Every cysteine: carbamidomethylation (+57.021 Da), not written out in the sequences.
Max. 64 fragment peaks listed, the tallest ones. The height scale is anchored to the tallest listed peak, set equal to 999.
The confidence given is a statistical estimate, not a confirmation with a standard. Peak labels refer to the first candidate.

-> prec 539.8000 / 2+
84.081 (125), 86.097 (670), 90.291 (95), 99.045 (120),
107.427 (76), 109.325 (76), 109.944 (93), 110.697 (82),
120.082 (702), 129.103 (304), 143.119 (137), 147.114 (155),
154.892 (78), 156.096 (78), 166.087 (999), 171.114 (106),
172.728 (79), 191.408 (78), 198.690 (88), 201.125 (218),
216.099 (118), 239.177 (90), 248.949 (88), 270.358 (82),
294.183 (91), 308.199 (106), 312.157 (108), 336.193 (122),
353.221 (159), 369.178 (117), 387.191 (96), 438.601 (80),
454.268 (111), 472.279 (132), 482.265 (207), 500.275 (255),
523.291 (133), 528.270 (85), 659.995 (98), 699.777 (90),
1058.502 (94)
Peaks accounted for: no assignments
Best match: unknown
Precursor neutral mass: 1077.585 Da

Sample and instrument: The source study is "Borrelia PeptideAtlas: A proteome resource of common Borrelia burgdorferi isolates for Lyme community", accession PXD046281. The sample under study is from Borreliella burgdorferi. Sample details: run type: fraction series; strain: B31-5A4; extract: total proteome, high pH reversed-phase fractionation; fraction: fraction 4.